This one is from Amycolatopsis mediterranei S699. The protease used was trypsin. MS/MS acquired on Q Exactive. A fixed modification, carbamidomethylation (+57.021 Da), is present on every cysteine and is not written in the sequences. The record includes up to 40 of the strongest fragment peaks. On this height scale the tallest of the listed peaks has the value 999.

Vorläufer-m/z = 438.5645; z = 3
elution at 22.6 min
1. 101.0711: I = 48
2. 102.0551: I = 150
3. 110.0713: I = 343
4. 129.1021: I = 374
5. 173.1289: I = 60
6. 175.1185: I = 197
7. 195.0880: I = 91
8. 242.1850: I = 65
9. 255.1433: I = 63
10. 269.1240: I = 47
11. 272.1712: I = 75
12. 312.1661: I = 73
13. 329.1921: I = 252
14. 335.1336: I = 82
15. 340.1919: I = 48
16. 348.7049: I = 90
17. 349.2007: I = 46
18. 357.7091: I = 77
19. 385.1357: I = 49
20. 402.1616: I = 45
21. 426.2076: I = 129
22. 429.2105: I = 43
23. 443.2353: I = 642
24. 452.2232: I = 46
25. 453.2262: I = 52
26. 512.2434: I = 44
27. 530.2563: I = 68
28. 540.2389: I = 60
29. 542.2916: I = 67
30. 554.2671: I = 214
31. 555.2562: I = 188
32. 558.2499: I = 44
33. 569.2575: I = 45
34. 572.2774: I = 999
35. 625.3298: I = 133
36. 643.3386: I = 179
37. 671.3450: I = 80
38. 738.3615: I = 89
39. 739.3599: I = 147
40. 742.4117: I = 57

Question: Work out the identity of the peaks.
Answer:
175.1185  y1 +R
272.1712  y2 +P
329.1921  y3 +G
443.2353  y4 +N
572.2774  y5 +E
671.3450  y6 +V
242.1850  b2 +LK
542.2916  b5 +QGD
643.3386  b6 +T
742.4117  b7 +V
255.1433  y2-NH3
312.1661  y3-NH3
426.2076  y4-NH3
554.2671  y5-H2O
555.2562  y5-NH3
625.3298  b6-H2O
269.1240  internal-NGP
402.1616  internal-QGDT
429.2105  internal-KQGD
101.0711  imm. Q
102.0551  imm. E

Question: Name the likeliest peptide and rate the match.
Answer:
  LKQGDTVENGPR (near certain)

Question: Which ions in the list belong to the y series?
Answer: y1, y2, y3, y4, y5 and y6.